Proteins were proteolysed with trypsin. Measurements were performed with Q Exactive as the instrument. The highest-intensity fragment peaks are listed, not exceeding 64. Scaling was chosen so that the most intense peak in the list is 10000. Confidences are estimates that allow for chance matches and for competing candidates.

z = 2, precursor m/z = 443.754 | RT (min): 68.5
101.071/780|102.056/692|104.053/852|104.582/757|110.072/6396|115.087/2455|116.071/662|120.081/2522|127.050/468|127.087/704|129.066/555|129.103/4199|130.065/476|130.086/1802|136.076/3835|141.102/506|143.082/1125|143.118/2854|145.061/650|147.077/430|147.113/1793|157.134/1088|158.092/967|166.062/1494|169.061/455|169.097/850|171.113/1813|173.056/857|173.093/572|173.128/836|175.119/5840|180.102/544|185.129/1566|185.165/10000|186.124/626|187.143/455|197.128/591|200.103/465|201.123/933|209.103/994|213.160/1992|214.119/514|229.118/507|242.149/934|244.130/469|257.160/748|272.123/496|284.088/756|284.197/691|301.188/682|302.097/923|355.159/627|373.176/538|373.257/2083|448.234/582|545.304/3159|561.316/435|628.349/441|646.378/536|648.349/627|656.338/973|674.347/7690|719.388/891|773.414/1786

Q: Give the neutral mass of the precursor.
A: That works out to 885.493 Da: (m/z − 1.00728) × 2.

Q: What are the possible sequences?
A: LVEGDVVR
Chance of being right: 0.99
Lower-ranked matches: n/a

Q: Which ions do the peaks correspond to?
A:
- 175.119: y1+
- 373.257: y3+
- 545.304: y5+
- 674.347: y6+
- 773.414: y7+
- 213.160: b2+
- 158.092: y1-NH3+
- 257.160: y2-NH3+
- 656.338: y6-H2O+
- 185.165: a2+
- 272.123: GDV internal
- 284.088: EGD-H2O internal
- 302.097: EGD internal
- 102.056: immonium E